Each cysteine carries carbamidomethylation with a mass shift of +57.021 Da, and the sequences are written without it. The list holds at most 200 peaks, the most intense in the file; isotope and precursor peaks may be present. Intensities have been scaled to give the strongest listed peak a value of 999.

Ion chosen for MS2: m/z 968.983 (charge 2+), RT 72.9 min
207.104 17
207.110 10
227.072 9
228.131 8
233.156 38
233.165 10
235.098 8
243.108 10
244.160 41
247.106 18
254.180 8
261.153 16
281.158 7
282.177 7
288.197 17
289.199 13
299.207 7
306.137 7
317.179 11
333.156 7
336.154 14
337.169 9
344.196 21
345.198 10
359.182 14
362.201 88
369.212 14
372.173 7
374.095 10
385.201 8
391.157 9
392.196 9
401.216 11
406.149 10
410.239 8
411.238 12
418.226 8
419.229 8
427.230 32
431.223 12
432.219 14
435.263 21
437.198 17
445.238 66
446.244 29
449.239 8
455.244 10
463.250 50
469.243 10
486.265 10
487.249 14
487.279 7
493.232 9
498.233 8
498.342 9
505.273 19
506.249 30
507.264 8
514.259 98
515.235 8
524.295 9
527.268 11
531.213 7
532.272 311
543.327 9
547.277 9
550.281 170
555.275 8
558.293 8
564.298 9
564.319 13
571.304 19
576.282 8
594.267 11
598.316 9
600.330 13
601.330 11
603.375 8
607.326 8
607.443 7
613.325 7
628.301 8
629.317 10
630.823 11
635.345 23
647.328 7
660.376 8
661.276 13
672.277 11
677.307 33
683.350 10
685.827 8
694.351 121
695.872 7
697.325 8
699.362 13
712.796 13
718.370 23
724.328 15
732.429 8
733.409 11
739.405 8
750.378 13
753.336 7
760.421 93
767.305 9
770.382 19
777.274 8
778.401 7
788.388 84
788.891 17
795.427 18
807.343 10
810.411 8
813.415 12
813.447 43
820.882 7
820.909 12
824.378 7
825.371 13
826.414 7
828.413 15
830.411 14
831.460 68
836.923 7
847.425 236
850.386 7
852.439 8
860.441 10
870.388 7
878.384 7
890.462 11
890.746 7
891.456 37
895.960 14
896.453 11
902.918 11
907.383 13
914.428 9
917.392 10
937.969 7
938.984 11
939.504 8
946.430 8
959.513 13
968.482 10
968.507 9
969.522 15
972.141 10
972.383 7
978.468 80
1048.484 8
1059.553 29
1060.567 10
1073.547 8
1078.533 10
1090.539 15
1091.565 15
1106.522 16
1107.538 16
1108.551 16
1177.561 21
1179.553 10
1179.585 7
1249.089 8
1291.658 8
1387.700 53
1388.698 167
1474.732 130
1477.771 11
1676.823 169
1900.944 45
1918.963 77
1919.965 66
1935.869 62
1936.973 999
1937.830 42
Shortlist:
* FITTSPIAQMPDAEFIR, confident, 99%
Matched intensity: 60% | Bond coverage: 14 of 16 | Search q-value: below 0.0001 | Measured neutral mass: 1935.951 Da | Stretches of unproven order: F1-I2, I16-R17
Peak labels:
288.197  y2
435.263  y3
564.319  y4
635.345  y5
750.378  y6
847.425  y7
978.468  y8
1106.522  y9
1177.561  y10
1387.700  y12
694.351  y12^2
1474.732  y13
788.388  y14^2
1676.823  y15
261.153  b2
362.201  b3
463.250  b4
550.281  b5
647.328  b6
760.421  b7
831.460  b8
959.513  b9
1090.539  b10
547.277  y4-NH3
830.411  y7-NH3
685.827  y12-NH3^2
344.196  b3-H2O
445.238  b4-H2O
532.272  b5-H2O
629.317  b6-H2O
813.447  b8-H2O
1073.547  b10-NH3
233.165  a2
732.429  a7
1936.973  precursor
282.177  int. PIA
369.212  int. SPIA
410.239  int. PIAQ
345.198  b3-H2O M+1
446.244  b4-H2O M+1
788.891  y14^2 M+1

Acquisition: Protein cleavage by trypsin.